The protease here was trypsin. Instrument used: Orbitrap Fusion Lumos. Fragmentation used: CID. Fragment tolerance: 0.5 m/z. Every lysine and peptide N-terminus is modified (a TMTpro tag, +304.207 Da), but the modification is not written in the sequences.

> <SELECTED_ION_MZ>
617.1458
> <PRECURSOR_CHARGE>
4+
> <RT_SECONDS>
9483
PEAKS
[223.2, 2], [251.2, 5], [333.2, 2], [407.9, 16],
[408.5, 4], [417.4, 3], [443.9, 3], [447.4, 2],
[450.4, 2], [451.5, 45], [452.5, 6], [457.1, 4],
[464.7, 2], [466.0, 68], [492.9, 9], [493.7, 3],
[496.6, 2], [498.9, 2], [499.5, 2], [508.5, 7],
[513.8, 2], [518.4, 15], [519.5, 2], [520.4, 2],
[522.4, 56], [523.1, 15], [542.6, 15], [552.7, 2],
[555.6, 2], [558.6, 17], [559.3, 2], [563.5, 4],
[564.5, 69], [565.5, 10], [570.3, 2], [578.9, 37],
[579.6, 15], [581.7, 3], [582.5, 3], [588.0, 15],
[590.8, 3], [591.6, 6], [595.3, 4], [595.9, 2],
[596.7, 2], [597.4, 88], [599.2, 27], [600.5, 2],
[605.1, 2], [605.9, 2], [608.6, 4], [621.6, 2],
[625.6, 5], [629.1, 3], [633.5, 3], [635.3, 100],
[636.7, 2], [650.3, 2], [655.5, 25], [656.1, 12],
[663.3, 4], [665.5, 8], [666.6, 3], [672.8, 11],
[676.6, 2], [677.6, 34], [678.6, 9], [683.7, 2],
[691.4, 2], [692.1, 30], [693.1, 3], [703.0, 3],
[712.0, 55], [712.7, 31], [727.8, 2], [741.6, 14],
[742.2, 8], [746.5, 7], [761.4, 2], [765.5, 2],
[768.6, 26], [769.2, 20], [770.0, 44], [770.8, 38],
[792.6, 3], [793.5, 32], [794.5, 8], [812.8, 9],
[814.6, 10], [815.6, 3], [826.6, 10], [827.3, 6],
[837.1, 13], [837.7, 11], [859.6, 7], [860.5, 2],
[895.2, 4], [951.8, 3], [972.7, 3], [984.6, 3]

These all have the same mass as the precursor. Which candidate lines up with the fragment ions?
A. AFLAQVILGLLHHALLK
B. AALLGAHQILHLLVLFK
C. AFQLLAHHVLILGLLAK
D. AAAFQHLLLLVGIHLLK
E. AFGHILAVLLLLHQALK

The answer is D, AAAFQHLLLLVGIHLLK. How many b and y ions does each candidate match? 12 for A, 8 for B, 10 for C, 32 for D and 11 for E.

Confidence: 0.99
Labelled peaks: 407.9 -> y4 2+, 447.4 -> b2, 451.5 -> y1, 452.5 -> y1 M+1, 466.0 -> b6 2+, 492.9 -> y6 2+, 518.4 -> b3, 519.5 -> b3 M+1, 522.4 -> b7 2+, 542.6 -> y7 2+, 558.6 -> y12 3+, 564.5 -> y2, 565.5 -> y2 M+1, 578.9 -> b8 2+, 597.4 -> b14 3+, 599.2 -> y8 2+, 655.5 -> y9 2+, 665.5 -> b4, 666.6 -> b4 M+1, 672.8 -> b16 3+, 677.6 -> y3, 678.6 -> y3 M+1, 692.1 -> b10 2+, 712.0 -> y10 2+, 741.6 -> b11 2+, 768.6 -> y11 2+, 770.0 -> b12 2+, 793.5 -> b5, 794.5 -> b5 M+1, 814.6 -> y4, 815.6 -> y4 M+1, 826.6 -> b13 2+, 837.1 -> y12 2+, 895.2 -> b14 2+, 951.8 -> b15 2+, 984.6 -> y6